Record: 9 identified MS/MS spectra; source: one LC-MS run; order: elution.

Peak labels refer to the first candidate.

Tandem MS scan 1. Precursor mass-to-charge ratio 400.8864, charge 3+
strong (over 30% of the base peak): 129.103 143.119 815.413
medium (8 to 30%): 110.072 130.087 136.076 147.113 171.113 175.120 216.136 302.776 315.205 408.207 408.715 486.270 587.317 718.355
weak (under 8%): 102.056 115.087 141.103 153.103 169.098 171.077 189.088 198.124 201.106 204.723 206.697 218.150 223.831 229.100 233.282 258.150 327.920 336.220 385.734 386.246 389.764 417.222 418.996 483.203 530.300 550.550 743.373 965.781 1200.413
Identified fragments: 147.113 [y1]; 218.150 [y2]; 315.205 [y3]; 530.300 [y6]; 587.317 [y7]; 718.355 [y8]; 171.113 [b2]; 258.150 [b3]; 386.246 [b4]; 815.413 [b9]; 408.207 [b9^2]; 129.103 [y1-H2O]; 130.087 [y1-NH3]; 153.103 [b2-H2O]; 143.119 [a2]; 141.103 [int(AP-CO)]; 169.098 [int(AP)]; 198.124 [int(SK-H2O)]; 201.106 [int(PM-CO)]; 216.136 [int(SK)]; 229.100 [int(PM)]
Sequence: AVSKPMGGSAPAK (99%)
Calculated monoisotopic mass: 1199.6332 Da
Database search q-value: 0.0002

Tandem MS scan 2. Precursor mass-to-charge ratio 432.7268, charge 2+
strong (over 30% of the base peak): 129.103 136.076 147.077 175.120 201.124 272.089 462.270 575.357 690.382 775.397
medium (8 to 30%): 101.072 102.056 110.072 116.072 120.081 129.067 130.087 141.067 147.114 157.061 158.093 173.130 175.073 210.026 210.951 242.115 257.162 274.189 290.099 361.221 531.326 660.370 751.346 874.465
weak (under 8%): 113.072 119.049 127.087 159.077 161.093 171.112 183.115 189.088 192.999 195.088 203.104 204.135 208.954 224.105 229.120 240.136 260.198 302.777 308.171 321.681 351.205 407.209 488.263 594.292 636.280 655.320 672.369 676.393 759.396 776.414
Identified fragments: 175.120 [y1]; 274.189 [y2]; 361.221 [y3]; 462.270 [y4]; 575.357 [y5]; 690.382 [y6]; 175.073 [b2]; 290.099 [b3]; 158.093 [y1-NH3]; 257.162 [y2-NH3]; 672.369 [y6-H2O]; 759.396 [y7-H2O]; 157.061 [b2-H2O]; 272.089 [b3-H2O]; 147.077 [a2]; 161.093 [int(TS-CO)]; 189.088 [int(TS)]; 201.124 [int(DL-CO)]; 229.120 [int(DL)]
Sequence: SSDLTSVR (99%)
Calculated monoisotopic mass: 863.4349 Da
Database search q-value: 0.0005
Looks chimeric with: YGTTVDEEKVR (3+), giving 531.326 [y4]; 660.370 [y5]; 775.397 [y6]; 874.465 [y7]

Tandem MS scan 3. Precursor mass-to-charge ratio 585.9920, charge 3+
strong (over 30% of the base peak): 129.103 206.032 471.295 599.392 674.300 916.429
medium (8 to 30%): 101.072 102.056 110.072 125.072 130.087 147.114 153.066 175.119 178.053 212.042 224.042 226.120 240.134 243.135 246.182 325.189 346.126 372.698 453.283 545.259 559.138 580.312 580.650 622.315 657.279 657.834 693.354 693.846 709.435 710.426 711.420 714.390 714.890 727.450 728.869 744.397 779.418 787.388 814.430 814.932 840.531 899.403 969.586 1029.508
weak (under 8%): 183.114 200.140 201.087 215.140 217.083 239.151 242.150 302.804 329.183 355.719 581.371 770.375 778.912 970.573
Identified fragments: 147.114 [y1]; 246.182 [y2]; 471.295 [y4]; 599.392 [y5]; 727.450 [y6]; 840.531 [y7]; 969.586 [y8]; 714.390 [y12^2]; 778.912 [y13^2]; 814.430 [y14^2]; 200.140 [b2]; 329.183 [b3]; 545.259 [b5]; 674.300 [b6]; 787.388 [b7]; 916.429 [b8]; 1029.508 [b9]; 129.103 [y1-H2O]; 130.087 [y1-NH3]; 453.283 [y4-H2O]; 710.426 [y6-NH3]; 355.719 [y6-NH3^2]; 183.114 [b2-NH3]; 657.279 [b6-NH3]; 899.403 [b8-NH3]; 580.312 [precursor-NH3^3]; 201.087 [int(AE)]; 215.140 [int(EL-CO)]; 217.083 [int(ES)]; 226.120 [int(PQ)]; 242.150 [int(IQ)]; 243.135 [int(EL)]; 325.189 [int(PQV)]; 346.126 [int(ESE)]; 101.072 [immonium Q]; 102.056 [immonium E]; 580.650 [precursor-NH3^3 13C]; 714.890 [y12^2 13C]; 814.932 [y14^2 13C]
Sequence: KAESEELEIQKPQVK (99%)
Calculated monoisotopic mass: 1754.9414 Da
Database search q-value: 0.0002

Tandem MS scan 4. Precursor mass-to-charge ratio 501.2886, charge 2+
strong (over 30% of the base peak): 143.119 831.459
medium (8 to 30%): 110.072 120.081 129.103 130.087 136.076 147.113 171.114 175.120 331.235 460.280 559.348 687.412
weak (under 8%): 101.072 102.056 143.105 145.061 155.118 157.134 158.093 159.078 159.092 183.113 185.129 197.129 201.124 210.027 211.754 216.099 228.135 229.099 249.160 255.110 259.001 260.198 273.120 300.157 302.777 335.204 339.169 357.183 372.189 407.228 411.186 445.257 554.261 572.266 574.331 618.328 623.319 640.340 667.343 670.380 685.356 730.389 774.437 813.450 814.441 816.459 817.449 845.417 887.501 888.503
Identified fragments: 147.113 [y1]; 260.198 [y2]; 331.235 [y3]; 460.280 [y4]; 559.348 [y5]; 687.412 [y6]; 774.437 [y7]; 831.459 [y8]; 171.114 [b2]; 228.135 [b3]; 129.103 [y1-H2O]; 130.087 [y1-NH3]; 670.380 [y6-NH3]; 335.204 [y6-H2O^2]; 813.450 [y8-H2O]; 814.441 [y8-NH3]; 407.228 [y8-H2O^2]; 143.119 [a2]; 145.061 [int(GS)]; 157.134 [int(AL-CO)]; 185.129 [int(AL)]; 216.099 [int(SQ)]; 255.110 [int(GSQ-H2O)]; 273.120 [int(GSQ)]; 300.157 [int(VEA)]; 372.189 [int(GSQV)]; 101.072 [immonium Q]; 102.056 [immonium E]
Sequence: GLGSQVEALK (99%)
Calculated monoisotopic mass: 1000.5553 Da
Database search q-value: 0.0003

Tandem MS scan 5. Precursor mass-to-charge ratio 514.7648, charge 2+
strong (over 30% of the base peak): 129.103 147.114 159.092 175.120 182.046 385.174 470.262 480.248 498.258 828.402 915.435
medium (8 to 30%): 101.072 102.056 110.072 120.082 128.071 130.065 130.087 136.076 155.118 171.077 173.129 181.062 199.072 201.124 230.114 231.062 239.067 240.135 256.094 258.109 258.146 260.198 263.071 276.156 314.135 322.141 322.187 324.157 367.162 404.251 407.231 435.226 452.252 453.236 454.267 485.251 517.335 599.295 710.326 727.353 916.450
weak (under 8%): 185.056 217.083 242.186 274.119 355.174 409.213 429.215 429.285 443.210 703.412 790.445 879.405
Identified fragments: 175.120 [y1]; 322.187 [y2]; 485.251 [y3]; 599.295 [y4]; 727.353 [y5]; 828.402 [y6]; 915.435 [y7]; 201.124 [b2]; 710.326 [y5-NH3]; 173.129 [a2]; 101.072 [immonium Q]; 120.082 [immonium F]; 136.076 [immonium Y]
Sequence: LSTQNYFR (99%)
Calculated monoisotopic mass: 1027.5087 Da
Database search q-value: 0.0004

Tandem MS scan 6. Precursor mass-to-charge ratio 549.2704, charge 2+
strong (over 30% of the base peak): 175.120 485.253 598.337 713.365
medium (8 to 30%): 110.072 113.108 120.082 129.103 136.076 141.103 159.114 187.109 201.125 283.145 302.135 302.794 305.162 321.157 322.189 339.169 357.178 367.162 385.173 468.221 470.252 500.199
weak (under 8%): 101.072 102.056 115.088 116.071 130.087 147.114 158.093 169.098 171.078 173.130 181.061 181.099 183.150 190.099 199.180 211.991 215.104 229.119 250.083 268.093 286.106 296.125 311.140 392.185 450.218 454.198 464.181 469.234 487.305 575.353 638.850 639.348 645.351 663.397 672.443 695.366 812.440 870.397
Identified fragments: 175.120 [y1]; 322.189 [y2]; 485.253 [y3]; 598.337 [y4]; 713.365 [y5]; 812.440 [y6]; 286.106 [b3]; 385.173 [b4]; 500.199 [b5]; 158.093 [y1-NH3]; 305.162 [y2-NH3]; 468.221 [y3-NH3]; 181.061 [b2-H2O]; 268.093 [b3-H2O]; 367.162 [b4-H2O]; 171.078 [a2]; 357.178 [a4]; 159.114 [int(SV-CO)]; 169.098 [int(SV-H2O)]; 187.109 [int(SV)]; 201.125 [int(DI-CO)]; 215.104 [int(VD)]; 229.119 [int(DI)]; 283.145 [int(YF-CO)]; 302.135 [int(SVD)]; 311.140 [int(YF)]; 392.185 [int(DIY)]; 101.072 [immonium Q]; 120.082 [immonium F]; 136.076 [immonium Y]
Sequence: [Gln->pyro-Glu]-QSSVDIYFR (99%)
Calculated monoisotopic mass: 1096.5189 Da
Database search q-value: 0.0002

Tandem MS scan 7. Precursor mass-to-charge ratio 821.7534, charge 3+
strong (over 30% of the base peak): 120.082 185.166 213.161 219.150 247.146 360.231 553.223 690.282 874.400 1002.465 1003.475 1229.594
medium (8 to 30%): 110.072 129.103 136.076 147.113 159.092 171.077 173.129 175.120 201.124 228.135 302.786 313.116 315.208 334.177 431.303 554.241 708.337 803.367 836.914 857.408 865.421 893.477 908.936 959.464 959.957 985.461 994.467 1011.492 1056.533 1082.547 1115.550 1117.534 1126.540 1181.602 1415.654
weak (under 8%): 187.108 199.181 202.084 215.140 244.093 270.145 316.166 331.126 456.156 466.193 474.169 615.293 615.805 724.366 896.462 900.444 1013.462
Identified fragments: 175.120 [y1]; 466.193 [y3]; 553.223 [y4]; 690.282 [y5]; 803.367 [y6]; 874.400 [y7]; 1002.465 [y8]; 1115.550 [y9]; 1229.594 [y10]; 615.293 [y10^2]; 1415.654 [y11]; 708.337 [y11^2]; 836.914 [y14^2]; 865.421 [y15^2]; 908.936 [y16^2]; 959.464 [y17^2]; 213.161 [b2]; 360.231 [b3]; 994.467 [y18-NH3^2]; 1117.534 [y20-NH3^2]; 1056.533 [b20-NH3^2]; 185.166 [a2]; 173.129 [int(SL-CO)]; 187.108 [int(VS)]; 201.124 [int(SL)]; 202.084 [int(SGG)]; 219.150 [int(VF-CO)]; 228.135 [int(NL)]; 247.146 [int(VF)]; 316.166 [int(FVS-H2O)]; 334.177 [int(FVS)]; 110.072 [immonium H]; 120.082 [immonium F]; 159.092 [immonium W]; 1003.475 [y8 13C]
Sequence: LVFVSTSGGSLWNLQAIHSMC[Carbamidomethyl]R (99%)
Calculated monoisotopic mass: 2462.2199 Da
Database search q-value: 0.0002

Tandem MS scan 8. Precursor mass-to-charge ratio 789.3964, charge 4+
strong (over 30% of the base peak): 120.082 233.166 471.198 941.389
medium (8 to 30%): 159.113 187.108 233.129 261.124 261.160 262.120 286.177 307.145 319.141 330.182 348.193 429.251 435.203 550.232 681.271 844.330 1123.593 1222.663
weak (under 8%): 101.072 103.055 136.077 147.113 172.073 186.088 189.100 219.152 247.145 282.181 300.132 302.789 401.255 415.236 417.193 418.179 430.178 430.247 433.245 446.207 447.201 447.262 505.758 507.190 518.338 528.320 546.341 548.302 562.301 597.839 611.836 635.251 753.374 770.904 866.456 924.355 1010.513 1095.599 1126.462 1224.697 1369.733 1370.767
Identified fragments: 147.113 [y1]; 307.145 [y2]; 435.203 [y3]; 550.232 [y4]; 681.271 [y5]; 844.330 [y6]; 941.389 [y7]; 471.198 [y7^2]; 1126.462 [y9]; 261.160 [b2]; 348.193 [b3]; 447.262 [b4]; 417.193 [y3-H2O]; 418.179 [y3-NH3]; 924.355 [y7-NH3]; 330.182 [b3-H2O]; 429.251 [b4-H2O]; 528.320 [b5-H2O]; 233.166 [a2]; 159.113 [int(SV-CO)]; 172.073 [int(NG)]; 186.088 [int(GQ)]; 187.108 [int(SV)]; 219.152 [int(VF-CO)]; 233.129 [int(PY-CO)]; 247.145 [int(VF)]; 261.124 [int(PY)]; 262.120 [int(NF)]; 286.177 [int(SVV)]; 300.132 [int(NGQ)]; 319.141 [int(FNG)]; 446.207 [int(PSNF)]; 447.201 [int(FNGQ)]; 507.190 [int(PYMD)]; 635.251 [int(PYMDQ)]; 101.072 [immonium Q]; 120.082 [immonium F]; 136.077 [immonium Y]
Sequence: FISVVPSNFIGHLSGLVFNGQPYMDQC[Carbamidomethyl]K (90%)
Calculated monoisotopic mass: 3153.5416 Da
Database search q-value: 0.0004

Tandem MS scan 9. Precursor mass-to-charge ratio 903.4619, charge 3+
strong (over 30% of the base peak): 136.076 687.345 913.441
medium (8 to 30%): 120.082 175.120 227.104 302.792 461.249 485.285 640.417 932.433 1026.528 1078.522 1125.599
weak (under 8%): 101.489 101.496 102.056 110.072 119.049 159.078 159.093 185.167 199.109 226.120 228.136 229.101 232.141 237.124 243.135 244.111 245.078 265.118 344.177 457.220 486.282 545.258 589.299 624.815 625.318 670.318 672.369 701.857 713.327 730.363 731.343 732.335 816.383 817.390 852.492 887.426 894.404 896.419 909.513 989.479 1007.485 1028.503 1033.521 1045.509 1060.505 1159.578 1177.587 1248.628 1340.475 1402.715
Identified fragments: 175.120 [y1]; 461.249 [y4]; 687.345 [y6]; 344.177 [y6^2]; 816.383 [y7]; 913.441 [y8]; 457.220 [y8^2]; 1026.528 [y9]; 1125.599 [y10]; 159.078 [b2]; 545.258 [b6]; 731.343 [b7]; 894.404 [b8]; 1007.485 [b9]; 1078.522 [b10]; 1177.587 [b11]; 1248.628 [b12]; 670.318 [y6-NH3]; 896.419 [y8-NH3]; 713.327 [b7-H2O]; 989.479 [b9-H2O]; 1060.505 [b10-H2O]; 1159.578 [b11-H2O]; 1402.715 [b14-H2O]; 199.109 [int(PE-CO)]; 227.104 [int(PE)]; 237.124 [int(TY-CO)]; 265.118 [int(TY)]; 102.056 [immonium E]; 136.076 [immonium Y]; 159.093 [immonium W]
Sequence: ASGTDLWYLAVAATYVLPEPETANR (99%)
Calculated monoisotopic mass: 2707.3493 Da
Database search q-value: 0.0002

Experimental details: The study covers Mus musculus and Rattus norvegicus. Protein digestion was performed with trypsin. Peptides were fragmented with HCD.